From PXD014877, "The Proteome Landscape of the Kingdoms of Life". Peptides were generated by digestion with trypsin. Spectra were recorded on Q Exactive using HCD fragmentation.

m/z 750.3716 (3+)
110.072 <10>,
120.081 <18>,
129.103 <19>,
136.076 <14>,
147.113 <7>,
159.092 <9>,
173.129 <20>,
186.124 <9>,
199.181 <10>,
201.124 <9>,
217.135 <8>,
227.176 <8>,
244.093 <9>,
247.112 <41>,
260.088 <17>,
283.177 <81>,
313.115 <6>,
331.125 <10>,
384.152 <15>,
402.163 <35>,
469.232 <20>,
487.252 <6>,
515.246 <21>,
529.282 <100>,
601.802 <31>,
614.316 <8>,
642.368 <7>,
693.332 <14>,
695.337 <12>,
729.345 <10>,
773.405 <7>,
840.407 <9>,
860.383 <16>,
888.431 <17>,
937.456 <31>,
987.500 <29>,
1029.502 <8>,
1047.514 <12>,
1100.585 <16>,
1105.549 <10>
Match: SIEDLHPPGTPPAPFGSSWTR
Reliability: probable, 90%
Mods: none; Monoisotopic mass: 2248.0913 Da; Precursor error: +0.8 ppm; Intensity explained: 29%; Bond coverage: 7 of 20; Source protein: Formin-like protein 3 (LOC107049717, A0A8V1A2Z0); Location: 130-150; Precursor neutral mass: 2248.093 Da; Order not shown by the fragments: S1-I2, E3-H6, P7-T10, P12-A13, G16-R21
What each peak is: y11²⁺ 601.802 | y8 937.456 | y8²⁺ 469.232 | a2 173.129 | F immonium 120.081 | y6 693.332 | b10 1047.514 | b6 695.337 | y10 1105.549 | H immonium 110.072 | W immonium 159.092 | b2 201.124 | y7 840.407 | b10-H2O 1029.502